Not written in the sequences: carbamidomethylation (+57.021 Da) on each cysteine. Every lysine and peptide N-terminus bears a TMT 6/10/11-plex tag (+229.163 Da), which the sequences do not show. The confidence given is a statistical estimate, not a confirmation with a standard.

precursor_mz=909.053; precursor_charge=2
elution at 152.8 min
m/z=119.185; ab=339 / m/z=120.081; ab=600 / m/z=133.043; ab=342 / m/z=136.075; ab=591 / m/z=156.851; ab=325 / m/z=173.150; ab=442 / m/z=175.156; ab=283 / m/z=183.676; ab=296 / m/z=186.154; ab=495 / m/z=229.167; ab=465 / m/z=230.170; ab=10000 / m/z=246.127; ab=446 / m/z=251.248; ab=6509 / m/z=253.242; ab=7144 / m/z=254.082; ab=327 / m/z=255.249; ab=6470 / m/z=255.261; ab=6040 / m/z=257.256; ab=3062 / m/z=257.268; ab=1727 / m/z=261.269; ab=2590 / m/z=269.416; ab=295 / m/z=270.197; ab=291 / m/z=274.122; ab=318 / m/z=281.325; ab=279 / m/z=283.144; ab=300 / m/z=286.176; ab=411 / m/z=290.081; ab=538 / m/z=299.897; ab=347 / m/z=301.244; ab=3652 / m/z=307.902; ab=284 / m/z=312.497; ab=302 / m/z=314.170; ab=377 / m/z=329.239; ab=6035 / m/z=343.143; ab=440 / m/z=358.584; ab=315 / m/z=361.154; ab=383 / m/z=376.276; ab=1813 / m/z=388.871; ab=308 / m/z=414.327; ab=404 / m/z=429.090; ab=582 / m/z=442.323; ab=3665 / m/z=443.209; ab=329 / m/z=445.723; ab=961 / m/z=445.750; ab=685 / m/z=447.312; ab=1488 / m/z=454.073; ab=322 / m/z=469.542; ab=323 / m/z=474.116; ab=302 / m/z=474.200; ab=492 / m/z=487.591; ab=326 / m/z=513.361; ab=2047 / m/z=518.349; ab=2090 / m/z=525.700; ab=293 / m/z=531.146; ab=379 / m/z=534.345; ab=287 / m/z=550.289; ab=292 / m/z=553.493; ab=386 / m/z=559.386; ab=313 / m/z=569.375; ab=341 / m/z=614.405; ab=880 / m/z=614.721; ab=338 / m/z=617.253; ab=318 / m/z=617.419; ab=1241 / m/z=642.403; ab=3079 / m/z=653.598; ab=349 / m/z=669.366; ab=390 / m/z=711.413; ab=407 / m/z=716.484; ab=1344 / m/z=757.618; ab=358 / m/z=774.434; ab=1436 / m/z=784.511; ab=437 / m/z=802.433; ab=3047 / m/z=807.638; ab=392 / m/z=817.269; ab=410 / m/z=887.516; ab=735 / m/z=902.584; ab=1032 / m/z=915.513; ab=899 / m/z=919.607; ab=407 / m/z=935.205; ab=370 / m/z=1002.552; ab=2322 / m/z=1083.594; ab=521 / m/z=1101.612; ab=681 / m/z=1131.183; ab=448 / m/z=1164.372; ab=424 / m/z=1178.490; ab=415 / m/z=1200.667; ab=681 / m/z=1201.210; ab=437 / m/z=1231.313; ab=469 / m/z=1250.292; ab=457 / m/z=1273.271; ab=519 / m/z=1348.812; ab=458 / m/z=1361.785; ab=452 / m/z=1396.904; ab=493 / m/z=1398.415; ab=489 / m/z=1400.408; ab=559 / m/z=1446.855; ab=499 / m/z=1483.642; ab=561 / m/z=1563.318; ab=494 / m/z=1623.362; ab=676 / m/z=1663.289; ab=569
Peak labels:
133.043 → Imm-C(cam)
230.170 → cleaved tag
286.176 → internal SVV
301.244 → a_1
314.170 → internal LAE
329.239 → b_1
343.143 → internal CIS-H2O
361.154 → internal CIS
376.276 → y_1
414.327 → a_2
442.323 → b_2
447.312 → y_2
474.200 → internal LAEC
513.361 → b_3
518.349 → y_3
614.405 → a_4
617.419 → y_4
642.403 → b_4
716.484 → y_5
774.434 → a_5
802.433 → b_5
902.584 → y_7
915.513 → b_6
1002.552 → b_7
1083.594 → b_8-H2O
1101.612 → b_8
Ranking:
- VLAECISVVVAAK | 99%
Modified residues: only the fixed ones; Formula: C76[13C]8H147N17[15N]2O22S; Cleavages seen: 12 of 12; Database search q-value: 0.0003; Protein: Hemoglobin subunit epsilon 1 (A0A3Q2D152); Protein positions: 106-118; Species: Cyprinodon variegatus; Neutral mass: 1816.091 Da

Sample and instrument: Taxonomy: Cyprinodon variegatus. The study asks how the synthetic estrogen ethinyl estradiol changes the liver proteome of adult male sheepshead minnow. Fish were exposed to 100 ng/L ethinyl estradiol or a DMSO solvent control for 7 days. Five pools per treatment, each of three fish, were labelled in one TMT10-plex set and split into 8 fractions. Sample conditions: run type: fraction series; material: liver; sex: male; TMT mix: 5 ethinyl estradiol 100 ng/L pools and 5 solvent control (DMSO) pools; time: 7 days exposure. The digestion used trypsin. MS/MS acquired on LTQ Orbitrap Elite.